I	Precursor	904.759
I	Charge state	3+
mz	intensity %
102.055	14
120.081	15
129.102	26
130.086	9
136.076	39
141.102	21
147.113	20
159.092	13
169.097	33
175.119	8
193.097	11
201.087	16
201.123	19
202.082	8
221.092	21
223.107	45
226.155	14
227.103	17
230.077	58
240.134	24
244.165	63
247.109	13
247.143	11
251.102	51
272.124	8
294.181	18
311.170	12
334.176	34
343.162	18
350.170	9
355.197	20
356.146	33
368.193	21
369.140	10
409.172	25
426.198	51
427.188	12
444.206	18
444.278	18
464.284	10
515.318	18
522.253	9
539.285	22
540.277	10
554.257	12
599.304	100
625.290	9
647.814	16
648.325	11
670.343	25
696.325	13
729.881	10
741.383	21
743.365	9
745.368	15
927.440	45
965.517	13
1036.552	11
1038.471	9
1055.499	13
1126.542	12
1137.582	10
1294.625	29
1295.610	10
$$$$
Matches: {"DNLTLWTSSEAEAPAAQGEAAPEEPK": 0.99}
Explained intensity: 63%
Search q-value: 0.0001
Protein's organism: Neurospora crassa
Measured neutral mass: 2711.255 Da
Order not shown by the fragments: D1-N2, L5-W6, T7-A13, P14-A15, G18-E19, P22-E24
Labelled peaks: {"immonium E": 102.055, "y1-H2O": 129.102, "y1-NH3": 130.086, "internal AP-CO": 141.102, "y1": 147.113, "immonium W": 159.092, "internal AP": 169.097, "internal EA": 201.087, "a2": 202.082, "y2-H2O": 226.155, "internal PE": 227.103, "b2": 230.077, "internal APA": 240.134, "y2": 244.165, "internal AEA": 272.124, "internal APAA": 311.170, "b3": 343.162, "y3-H2O": 355.197, "internal PEE": 356.146, "internal PAAQ": 368.193, "b4-H2O": 426.198, "b4-NH3": 427.188, "b4": 444.206, "b5-H2O": 539.285, "internal PAAQGE": 554.257, "y5": 599.304, "y13²⁺": 647.814, "y6": 670.343, "y7": 741.383, "b6": 743.365, "y9": 927.440, "y10-NH3": 1038.471, "y10": 1055.499, "y11": 1126.542, "y13": 1294.625}

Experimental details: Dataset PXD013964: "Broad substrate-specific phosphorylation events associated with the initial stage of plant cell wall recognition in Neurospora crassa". The sample derives from Neurospora crassa. Sample conditions: strain: FGSC 2489; genotype: wild type; medium: Vogel's salts, pre-grown on 2% sucrose; treatment: glucomannodextrins; dose: 2 mM; time: 2 minute. The digestion used trypsin. Acquisition instrument: Q Exactive.